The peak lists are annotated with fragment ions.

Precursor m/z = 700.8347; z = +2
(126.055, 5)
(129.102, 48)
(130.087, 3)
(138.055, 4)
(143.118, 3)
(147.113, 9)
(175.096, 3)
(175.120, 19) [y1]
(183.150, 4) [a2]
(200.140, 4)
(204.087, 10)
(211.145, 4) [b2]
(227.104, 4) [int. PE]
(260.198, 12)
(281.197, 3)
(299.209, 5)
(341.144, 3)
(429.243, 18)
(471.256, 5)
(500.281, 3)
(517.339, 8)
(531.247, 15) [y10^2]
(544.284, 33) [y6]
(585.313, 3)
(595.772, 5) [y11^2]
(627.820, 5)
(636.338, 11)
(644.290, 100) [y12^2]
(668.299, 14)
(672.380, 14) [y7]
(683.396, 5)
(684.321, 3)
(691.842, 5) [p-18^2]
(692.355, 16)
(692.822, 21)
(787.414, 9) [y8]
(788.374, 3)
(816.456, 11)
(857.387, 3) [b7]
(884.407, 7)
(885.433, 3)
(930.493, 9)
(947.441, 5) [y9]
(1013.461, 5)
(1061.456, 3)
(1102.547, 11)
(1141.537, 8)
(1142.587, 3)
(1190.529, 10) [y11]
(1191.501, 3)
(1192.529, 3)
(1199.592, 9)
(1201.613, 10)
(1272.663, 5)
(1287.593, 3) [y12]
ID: IPENC[Carbamidomethyl]DKPGSAGR
Estimated probability: 0.99
Modifications: carbamidomethylation on C5
Formula: C56H93N19O21S
Calculated monoisotopic mass: 1399.6514 Da
Mass error: +2.5 ppm
Intensity explained: 42%
Protein: Luciferin 4-monooxygenase (100121299, A0A7M7TDI1)
Position in protein: 346-358

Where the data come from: Sample source (organism): Nasonia vitripennis. Digested with trypsin. Instrument: Q Exactive HF.